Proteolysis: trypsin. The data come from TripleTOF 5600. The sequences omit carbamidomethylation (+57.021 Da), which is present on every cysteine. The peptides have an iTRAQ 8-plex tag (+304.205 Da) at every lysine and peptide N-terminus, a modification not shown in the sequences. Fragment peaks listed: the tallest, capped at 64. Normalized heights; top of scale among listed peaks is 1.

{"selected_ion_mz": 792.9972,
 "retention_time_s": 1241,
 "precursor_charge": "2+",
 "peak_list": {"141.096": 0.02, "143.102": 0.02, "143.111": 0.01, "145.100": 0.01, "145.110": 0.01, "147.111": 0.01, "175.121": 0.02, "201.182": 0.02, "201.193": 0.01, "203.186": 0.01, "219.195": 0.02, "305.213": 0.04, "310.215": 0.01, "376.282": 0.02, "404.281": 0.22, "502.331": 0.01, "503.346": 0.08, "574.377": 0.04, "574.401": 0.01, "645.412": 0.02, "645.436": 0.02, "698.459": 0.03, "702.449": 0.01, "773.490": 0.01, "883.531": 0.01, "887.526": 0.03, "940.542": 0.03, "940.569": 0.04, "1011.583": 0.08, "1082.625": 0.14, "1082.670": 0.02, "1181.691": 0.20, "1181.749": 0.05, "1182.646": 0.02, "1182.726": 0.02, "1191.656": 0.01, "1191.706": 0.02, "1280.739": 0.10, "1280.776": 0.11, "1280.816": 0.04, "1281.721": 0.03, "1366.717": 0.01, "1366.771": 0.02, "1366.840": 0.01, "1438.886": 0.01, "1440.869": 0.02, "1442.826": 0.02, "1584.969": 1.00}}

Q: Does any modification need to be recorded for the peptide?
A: No modifications to list.

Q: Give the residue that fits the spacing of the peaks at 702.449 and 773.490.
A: The two peaks differ by 71.041; this matches alanine (A), residue mass 71.037.

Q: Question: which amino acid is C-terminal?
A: That is arginine (R).

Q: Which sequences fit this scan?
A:
#1 VVAAGANPVLITR - 99%

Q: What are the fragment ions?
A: 175.121 = y1, 502.331 = y4, 698.459 = y6, 883.531 = y8, 940.569 = y9, 1011.583 = y10, 1082.625 = y11, 1181.691 = y12, 404.281 = b1, 503.346 = b2, 574.377 = b3, 645.412 = b4, 702.449 = b5, 773.490 = b6, 887.526 = b7, 376.282 = a1, 1584.969 = parent, 305.213 = cleaved tag

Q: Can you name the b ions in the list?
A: b1, b2, b3, b4, b5, b6 and b7.

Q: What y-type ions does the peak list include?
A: y1, y4, y6, y8, y9, y10, y11 and y12.